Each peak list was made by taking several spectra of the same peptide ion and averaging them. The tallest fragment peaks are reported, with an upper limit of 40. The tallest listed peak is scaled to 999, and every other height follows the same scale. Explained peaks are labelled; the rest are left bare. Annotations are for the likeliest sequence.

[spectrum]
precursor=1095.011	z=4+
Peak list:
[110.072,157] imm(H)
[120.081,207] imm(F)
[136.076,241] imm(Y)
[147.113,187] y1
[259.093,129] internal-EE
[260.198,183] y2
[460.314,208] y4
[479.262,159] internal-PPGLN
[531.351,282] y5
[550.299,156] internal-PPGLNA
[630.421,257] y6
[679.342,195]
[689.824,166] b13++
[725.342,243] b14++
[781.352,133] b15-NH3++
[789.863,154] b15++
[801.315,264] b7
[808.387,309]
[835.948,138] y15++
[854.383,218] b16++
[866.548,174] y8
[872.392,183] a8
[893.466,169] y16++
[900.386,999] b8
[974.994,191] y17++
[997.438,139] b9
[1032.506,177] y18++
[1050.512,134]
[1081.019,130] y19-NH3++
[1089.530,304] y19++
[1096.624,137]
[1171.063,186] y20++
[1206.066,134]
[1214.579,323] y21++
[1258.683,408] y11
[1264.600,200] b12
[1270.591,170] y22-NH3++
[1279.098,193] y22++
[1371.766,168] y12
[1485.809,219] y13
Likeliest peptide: FDGNTEHVPPGLNAEELESYNDYDNANLYNDHVVASLIK
Est. probability: 0.99
Calculated monoisotopic mass: 4376.0146 Da | Share of listed intensity explained: 90% | Cleavages seen: 25 of 38

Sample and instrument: The material is from Escherichia coli. Precursor fragmentation: HCD.